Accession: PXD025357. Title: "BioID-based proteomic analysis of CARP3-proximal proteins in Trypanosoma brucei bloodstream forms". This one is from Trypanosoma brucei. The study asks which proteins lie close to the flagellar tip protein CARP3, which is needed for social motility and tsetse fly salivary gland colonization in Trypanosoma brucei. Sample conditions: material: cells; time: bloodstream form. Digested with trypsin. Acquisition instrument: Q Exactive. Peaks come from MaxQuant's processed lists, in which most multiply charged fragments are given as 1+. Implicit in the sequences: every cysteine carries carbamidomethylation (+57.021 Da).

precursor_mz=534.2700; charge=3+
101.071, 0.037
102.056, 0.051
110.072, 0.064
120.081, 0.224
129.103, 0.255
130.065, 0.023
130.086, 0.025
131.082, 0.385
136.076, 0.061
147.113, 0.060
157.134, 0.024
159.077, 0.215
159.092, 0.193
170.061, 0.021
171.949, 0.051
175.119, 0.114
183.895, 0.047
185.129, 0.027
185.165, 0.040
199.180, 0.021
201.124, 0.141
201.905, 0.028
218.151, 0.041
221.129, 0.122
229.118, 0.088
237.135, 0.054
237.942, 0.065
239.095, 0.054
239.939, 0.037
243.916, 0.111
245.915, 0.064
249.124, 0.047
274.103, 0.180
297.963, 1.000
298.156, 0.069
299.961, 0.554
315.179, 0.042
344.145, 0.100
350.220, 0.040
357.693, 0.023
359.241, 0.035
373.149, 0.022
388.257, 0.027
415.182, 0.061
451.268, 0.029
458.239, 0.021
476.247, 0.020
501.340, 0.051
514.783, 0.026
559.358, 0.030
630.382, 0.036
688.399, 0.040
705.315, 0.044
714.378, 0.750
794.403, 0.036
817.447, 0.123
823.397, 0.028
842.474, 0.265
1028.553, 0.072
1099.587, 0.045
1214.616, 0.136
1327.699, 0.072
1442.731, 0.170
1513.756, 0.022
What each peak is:
102.056  imm E
131.082  a2
159.077  b2
159.092  imm W
175.119  y1
274.103  b3
344.145  internal DLD
357.693  y6 2+
359.241  y3
373.149  internal DAW
415.182  internal ADLD
514.783  y8 2+
714.378  y6
842.474  y7
1028.553  y8
1099.587  y9
1214.616  y10
1327.699  y11
1442.731  y12
1513.756  y13
Best match: SADLDAWKPEEALR (99%)
PTMs: none; Chemical formula: C70H109N19O24; Calculated mass: 1599.7893 Da; Precursor mass error: -0.7 ppm; Backbone bonds with an ion: 10 of 13; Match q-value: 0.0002; Protein's organism: Trypanosoma brucei